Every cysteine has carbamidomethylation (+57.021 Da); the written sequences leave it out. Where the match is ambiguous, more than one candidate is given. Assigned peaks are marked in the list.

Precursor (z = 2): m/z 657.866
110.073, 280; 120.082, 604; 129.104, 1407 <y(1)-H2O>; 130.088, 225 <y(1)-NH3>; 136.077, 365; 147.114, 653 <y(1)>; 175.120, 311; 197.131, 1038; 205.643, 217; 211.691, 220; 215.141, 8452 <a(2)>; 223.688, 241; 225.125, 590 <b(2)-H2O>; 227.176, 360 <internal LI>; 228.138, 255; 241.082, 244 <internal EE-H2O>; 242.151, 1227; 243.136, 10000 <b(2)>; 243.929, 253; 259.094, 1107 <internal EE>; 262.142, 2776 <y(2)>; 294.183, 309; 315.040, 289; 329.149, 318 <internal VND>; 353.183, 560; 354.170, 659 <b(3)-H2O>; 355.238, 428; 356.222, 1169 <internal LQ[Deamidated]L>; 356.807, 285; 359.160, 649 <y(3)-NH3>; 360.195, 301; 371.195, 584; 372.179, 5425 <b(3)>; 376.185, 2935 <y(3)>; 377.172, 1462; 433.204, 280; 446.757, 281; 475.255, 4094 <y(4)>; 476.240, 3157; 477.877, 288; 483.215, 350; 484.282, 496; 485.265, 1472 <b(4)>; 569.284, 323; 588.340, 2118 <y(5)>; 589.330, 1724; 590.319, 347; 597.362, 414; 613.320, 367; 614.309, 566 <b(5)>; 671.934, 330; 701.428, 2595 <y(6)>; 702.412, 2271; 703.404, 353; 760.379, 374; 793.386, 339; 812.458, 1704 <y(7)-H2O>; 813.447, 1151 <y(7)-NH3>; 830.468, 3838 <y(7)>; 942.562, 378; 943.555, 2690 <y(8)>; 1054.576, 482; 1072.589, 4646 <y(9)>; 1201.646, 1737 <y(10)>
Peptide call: IEELQ[Deamidated]LIVNDK, 90%; or IEELQLIVN[Deamidated]DK, 10%
The fragments leave the site open.
Chemical formula: C58H99N13O21; Observed mass: 1313.717 Da; Order not fixed by the main ion series: none

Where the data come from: Sample from Homo sapiens. The digesting enzyme was trypsin. Fragmentation was done with HCD.